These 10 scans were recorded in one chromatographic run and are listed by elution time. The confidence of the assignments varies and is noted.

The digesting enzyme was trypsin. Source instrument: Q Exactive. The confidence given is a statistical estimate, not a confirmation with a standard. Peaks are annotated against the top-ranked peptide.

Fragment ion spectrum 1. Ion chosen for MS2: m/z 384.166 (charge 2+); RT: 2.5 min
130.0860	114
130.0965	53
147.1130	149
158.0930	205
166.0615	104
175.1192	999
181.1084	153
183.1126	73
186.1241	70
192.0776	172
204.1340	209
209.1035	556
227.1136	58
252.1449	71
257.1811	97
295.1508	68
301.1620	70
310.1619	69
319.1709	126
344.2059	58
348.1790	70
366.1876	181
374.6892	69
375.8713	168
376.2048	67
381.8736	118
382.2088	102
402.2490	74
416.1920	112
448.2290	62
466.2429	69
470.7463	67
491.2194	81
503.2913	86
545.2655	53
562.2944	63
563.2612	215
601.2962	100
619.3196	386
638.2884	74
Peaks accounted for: 147.11 y1 | 638.29 y6 | 130.09 y1-NH3
Sequence: EDSSAMK
Certainty: doubtful
Alternative assignments: none close
Neutral mass: 766.317 Da

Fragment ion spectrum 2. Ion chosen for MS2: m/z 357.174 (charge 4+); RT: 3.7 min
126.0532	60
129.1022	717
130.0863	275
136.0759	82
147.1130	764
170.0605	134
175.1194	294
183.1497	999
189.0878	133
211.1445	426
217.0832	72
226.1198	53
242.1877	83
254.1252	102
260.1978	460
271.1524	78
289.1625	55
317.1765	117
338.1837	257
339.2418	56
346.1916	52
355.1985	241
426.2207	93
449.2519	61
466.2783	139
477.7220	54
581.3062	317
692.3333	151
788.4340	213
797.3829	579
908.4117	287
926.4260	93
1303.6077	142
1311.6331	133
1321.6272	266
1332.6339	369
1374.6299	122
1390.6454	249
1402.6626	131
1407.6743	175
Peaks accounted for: 175.12 y1 | 338.18 y2 | 466.28 y3 | 581.31 y4 | 797.38 y6 | 926.43 y7 | 1311.63 y10 | 271.15 b2 | 449.25 y3-NH3 | 692.33 y5-H2O | 908.41 y7-H2O | 254.13 b2-NH3 | 136.08 Imm-Y
Sequence: NRQTESEDKYR
Certainty: confident
Alternative assignments: none close
Calculated monoisotopic mass: 1424.6644 Da | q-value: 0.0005 | Neutral mass: 1424.667 Da

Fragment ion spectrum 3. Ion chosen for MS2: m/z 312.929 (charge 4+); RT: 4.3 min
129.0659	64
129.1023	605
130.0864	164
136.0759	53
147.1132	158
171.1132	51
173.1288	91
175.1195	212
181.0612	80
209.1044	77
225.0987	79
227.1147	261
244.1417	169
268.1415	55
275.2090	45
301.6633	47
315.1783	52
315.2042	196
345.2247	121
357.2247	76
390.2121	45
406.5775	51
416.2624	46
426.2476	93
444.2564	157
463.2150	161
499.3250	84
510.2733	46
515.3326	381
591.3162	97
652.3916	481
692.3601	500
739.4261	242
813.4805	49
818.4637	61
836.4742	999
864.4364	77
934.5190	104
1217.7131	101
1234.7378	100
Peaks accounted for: 147.11 y1 | 463.22 y4 | 591.32 y5 | 692.36 y6 | 244.14 b2 | 357.22 b3 | 444.26 b4 | 129.10 y1-H2O | 130.09 y1-NH3 | 227.11 b2-NH3 | 426.25 b4-H2O | 416.26 a4
Sequence: SRLSITKDNSK
Certainty: tentative
Alternative assignments: SRISITKDNSK, tentative
Neutral mass: 1247.687 Da
Probable second peptide in the scan: VPSHAVVAR (3+), giving 175.12 y1 | 345.22 y3 | 515.33 y5 | 652.39 y6 | 739.43 y7 | 836.47 y8

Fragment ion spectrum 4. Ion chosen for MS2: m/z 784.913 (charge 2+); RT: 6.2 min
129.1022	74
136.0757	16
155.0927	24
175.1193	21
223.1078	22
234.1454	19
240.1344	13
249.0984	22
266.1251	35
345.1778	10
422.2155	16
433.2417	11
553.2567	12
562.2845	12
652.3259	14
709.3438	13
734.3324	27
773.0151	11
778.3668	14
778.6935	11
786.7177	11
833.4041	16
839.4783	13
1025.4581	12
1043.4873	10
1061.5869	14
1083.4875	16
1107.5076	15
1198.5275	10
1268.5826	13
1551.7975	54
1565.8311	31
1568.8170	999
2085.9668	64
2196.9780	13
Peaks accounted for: 175.12 y1 | 1061.59 y8 | 223.11 a2 | 1568.82 p | 136.08 Imm-Y
Sequence: SYKENRELFINR
Certainty: tentative
Alternative assignments: none close
Neutral mass: 1567.811 Da
Probable second peptide in the scan: HQGVMVGMGQKDSYVGDEAQSK (3+), giving 234.15 y2 | 266.13 b2 | 422.22 b4 | 433.24 y4 | 553.26 b5 | 562.28 y5 | 652.33 b6 | 709.34 b7 | 734.33 y7 | 833.40 y8 | 1198.53 y11 | 1268.58 b12 | 2085.97 y20

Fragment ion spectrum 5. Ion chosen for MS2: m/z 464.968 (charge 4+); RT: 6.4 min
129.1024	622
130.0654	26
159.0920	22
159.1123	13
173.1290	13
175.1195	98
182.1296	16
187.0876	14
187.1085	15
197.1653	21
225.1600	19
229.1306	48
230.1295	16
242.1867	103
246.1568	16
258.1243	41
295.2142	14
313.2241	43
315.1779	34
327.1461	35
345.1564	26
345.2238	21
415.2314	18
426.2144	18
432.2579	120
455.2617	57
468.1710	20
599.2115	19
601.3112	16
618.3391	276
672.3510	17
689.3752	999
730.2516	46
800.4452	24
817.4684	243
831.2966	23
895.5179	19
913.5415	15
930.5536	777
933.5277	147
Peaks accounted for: 175.12 y1 | 468.17 y4
Sequence: EKEIPEKYGLSDCCSR
Certainty: tentative
Alternative assignments: none close
Neutral mass: 1855.843 Da

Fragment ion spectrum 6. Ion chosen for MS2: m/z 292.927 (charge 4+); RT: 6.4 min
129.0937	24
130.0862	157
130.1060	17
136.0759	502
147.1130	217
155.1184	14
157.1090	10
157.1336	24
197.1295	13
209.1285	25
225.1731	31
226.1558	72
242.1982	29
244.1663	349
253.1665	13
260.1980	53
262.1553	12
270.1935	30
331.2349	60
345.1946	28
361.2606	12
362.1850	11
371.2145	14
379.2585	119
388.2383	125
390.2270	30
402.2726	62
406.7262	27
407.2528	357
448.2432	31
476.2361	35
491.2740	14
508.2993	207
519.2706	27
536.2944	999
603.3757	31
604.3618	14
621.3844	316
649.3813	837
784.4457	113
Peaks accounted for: 147.11 y1 | 244.17 y2 | 270.19 b2 | 407.25 b3 | 536.29 b4 | 649.38 b5 | 406.73 b6++ | 130.09 y1-NH3 | 226.16 y2-H2O | 253.17 b2-NH3 | 390.23 b3-NH3 | 519.27 b4-NH3 | 242.20 a2 | 379.26 a3 | 508.30 a4 | 621.38 a5 | 136.08 Imm-Y
Sequence: RIHELYLPK
Certainty: confident
Alternative assignments: none close
Calculated monoisotopic mass: 1167.6764 Da | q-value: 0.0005 | Neutral mass: 1167.679 Da

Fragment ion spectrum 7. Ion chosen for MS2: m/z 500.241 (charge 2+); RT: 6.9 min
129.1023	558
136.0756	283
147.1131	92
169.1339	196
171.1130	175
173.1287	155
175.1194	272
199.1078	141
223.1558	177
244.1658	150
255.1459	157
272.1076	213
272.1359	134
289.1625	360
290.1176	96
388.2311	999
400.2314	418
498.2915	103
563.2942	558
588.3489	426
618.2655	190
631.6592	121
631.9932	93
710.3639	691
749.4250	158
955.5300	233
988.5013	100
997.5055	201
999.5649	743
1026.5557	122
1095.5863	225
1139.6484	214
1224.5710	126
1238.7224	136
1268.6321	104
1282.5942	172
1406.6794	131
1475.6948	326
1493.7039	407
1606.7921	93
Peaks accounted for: 175.12 y1 | 400.23 y4 | 563.29 y5 | 710.36 y6 | 290.12 b3 | 255.15 y2-NH3 | 272.11 b3-H2O | 136.08 Imm-Y
Sequence: CSVFYGAPR
Certainty: confident
Alternative assignments: none close
Calculated monoisotopic mass: 998.4644 Da | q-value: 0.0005 | Neutral mass: 998.467 Da
Probable second peptide in the scan: TPVSEKVTKCCTESLVNR (4+), giving 199.11 b2 | 289.16 y2 | 388.23 y3 | 588.35 y5 | 1493.70 b14 | 1606.79 b15

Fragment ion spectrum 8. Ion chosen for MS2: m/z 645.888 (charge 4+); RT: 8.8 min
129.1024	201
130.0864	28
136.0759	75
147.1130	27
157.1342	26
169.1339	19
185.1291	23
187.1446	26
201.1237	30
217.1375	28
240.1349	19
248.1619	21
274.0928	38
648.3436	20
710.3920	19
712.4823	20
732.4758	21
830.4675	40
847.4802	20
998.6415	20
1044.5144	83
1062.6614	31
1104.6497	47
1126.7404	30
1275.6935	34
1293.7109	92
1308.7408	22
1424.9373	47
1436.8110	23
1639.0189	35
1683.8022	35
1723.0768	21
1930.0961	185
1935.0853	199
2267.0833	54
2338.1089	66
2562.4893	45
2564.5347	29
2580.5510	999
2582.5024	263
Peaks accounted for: 147.11 y1 | 248.16 y2 | 998.64 y9 | 1126.74 y10 | 712.48 y13++ | 1723.08 y16 | 1044.51 b9 | 129.10 y1-H2O | 130.09 y1-NH3 | 1436.81 b13-H2O | 2580.55 p
Sequence: LFREPSQADIALLKLSRPAIITK
Certainty: fairly confident
Alternative assignments: none close
Calculated monoisotopic mass: 2579.5163 Da | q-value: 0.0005 | Neutral mass: 2579.523 Da

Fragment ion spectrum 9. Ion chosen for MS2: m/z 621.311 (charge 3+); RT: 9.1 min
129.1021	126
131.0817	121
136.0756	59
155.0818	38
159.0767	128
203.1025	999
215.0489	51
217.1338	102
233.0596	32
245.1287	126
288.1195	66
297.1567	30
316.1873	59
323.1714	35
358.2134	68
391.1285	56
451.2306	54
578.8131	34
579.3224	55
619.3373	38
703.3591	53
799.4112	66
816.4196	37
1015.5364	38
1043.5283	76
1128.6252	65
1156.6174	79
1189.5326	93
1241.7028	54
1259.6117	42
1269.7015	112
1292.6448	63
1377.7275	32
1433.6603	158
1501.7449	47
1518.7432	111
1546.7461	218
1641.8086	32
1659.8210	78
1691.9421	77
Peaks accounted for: 203.10 y2 | 316.19 y3 | 159.08 b2 | 288.12 b3 | 391.13 b4 | 1189.53 b12 | 1433.66 b14 | 1546.75 b15 | 1659.82 b16 | 1641.81 b16-H2O | 131.08 a2 | 1518.74 a15 | 155.08 internal PG | 215.05 internal EC-H2O | 217.13 internal PF-CO | 233.06 internal EC | 245.13 internal PF | 297.16 internal PAQ | 323.17 internal PGPA | 358.21 internal PFI | 451.23 internal PGPAQ | 579.32 internal PGPAQK | 136.08 Imm-Y
Sequence: SAECPGPAQKGYPFILPS
Certainty: fairly confident
Alternative assignments: none close
Calculated monoisotopic mass: 1860.9080 Da | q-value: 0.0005 | Neutral mass: 1860.911 Da

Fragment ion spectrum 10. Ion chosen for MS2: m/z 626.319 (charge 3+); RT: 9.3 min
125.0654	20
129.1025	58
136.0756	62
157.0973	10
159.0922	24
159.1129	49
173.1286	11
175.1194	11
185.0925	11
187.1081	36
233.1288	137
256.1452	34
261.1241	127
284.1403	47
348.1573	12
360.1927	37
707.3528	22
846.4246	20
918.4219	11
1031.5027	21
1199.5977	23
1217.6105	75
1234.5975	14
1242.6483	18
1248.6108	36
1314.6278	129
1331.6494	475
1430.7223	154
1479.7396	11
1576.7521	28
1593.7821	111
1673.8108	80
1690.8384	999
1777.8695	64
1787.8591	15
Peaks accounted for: 1234.60 y9 | 1331.65 y10 | 1430.72 y11 | 1593.78 y12 | 1690.84 y13 | 1777.87 y14 | 187.11 b2 | 1031.50 y8-NH3 | 1314.63 y10-NH3 | 707.35 y11-NH3++ | 1576.75 y12-NH3 | 1673.81 y13-NH3 | 159.11 a2 | 157.10 internal SP-CO | 185.09 internal SP | 233.13 internal PY-CO | 256.15 internal PW-CO | 261.12 internal PY | 284.14 internal PW | 348.16 internal SPY | 360.19 internal PYV | 136.08 Imm-Y | 159.09 Imm-W
Sequence: VSPYVPWIEETMRRN
Certainty: fairly confident
Alternative assignments: none close
Calculated monoisotopic mass: 1875.9302 Da | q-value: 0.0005 | Neutral mass: 1875.935 Da